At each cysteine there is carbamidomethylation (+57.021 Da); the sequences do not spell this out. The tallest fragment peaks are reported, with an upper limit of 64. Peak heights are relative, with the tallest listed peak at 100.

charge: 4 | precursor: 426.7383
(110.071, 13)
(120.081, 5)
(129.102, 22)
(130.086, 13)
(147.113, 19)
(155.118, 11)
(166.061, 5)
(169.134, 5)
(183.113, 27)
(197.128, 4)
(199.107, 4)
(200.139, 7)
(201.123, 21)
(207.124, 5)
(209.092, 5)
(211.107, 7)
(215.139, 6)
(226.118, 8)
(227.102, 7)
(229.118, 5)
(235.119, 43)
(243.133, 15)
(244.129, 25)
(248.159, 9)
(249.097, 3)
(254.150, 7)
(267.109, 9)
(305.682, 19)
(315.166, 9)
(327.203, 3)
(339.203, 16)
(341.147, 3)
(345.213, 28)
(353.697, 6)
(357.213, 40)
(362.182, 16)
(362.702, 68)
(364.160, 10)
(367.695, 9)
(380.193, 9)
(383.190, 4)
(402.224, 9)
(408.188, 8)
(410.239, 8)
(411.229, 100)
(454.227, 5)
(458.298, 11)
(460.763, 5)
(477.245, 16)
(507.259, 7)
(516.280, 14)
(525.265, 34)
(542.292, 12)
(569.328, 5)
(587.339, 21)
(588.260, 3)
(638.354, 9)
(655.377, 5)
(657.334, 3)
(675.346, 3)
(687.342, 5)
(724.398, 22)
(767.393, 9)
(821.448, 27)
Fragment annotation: y1+ (147.113) | y2+ (248.159) | y3+ (345.213) | y4+ (458.298) | y5+ (587.339) | y6+ (724.398) | y6++ (362.702) | y7+ (821.448) | y7++ (411.229) | y8++ (460.763) | b2+ (244.129) | b3+ (357.213) | b5+ (542.292) | b6+ (655.377) | y1-H2O+ (129.102) | y1-NH3+ (130.086) | y3-H2O+ (327.203) | y5-H2O+ (569.328) | y6-H2O++ (353.697) | y7-H2O++ (402.224) | y9-H2O++ (516.280) | b2-H2O+ (226.118) | b2-NH3+ (227.102) | b3-H2O+ (339.203) | b4-H2O+ (410.239) | b5-NH3+ (525.265) | b6-NH3+ (638.354) | b7-NH3+ (767.393) | int. VP-CO (169.134) | int. VP (197.128) | int. PT (199.107) | int. DL-CO (201.123) | int. PH-CO (207.124) | int. LE-CO (215.139) | int. DL (229.118) | int. PH (235.119) | int. LE (243.133) | int. HE-H2O (249.097) | int. HE (267.109) | int. HEL-H2O (362.182) | int. PHE (364.160) | int. HEL (380.193) | int. PHEL (477.245) | int. PHELPT (675.346) | H immonium (110.071)
Top hit: KDLANLEVPHELPTK
Estimated confidence: 99%
Next best: none
Mods: none; Molecular formula: C76H126N20O24; Matched intensity: 83%; Source protein: Transcriptional repressor p66-beta (GATAD2B, Q8WXI9); Position in protein: 52-66; Measured neutral mass: 1702.924 Da; Order not shown by the fragments: K1-D2, A4-N5

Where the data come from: The origin of the sample is Homo sapiens. Cleaved with trypsin. Fragmentation by HCD.